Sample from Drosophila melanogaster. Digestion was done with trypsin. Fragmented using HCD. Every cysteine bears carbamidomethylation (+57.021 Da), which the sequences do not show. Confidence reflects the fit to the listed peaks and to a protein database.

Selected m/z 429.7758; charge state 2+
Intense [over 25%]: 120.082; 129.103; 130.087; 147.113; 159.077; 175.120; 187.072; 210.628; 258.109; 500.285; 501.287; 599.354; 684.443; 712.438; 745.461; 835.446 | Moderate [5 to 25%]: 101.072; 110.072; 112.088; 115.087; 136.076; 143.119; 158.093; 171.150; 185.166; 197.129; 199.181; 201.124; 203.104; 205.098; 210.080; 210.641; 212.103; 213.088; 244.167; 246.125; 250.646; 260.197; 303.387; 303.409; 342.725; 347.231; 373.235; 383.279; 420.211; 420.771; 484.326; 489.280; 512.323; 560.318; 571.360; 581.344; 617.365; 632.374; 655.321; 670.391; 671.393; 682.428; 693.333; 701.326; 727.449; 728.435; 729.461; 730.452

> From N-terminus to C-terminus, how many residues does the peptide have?
The peptide is 7 residues long.

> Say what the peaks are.
147.11 y1
260.20 y2
347.23 y3
632.37 y5
745.46 y6
373.24 y6^2
383.28 b3
512.32 b4
599.35 b5
712.44 b6
129.10 y1-18
130.09 y1-17
727.45 y6-18
728.44 y6-17
581.34 b5-18
199.18 a2
484.33 a4
571.36 a5
684.44 a6
420.77 prec-18^2
112.09 imm(R-17)

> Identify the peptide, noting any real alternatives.
ILRESLK 98%

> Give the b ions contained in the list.
b3, b4, b5 and b6.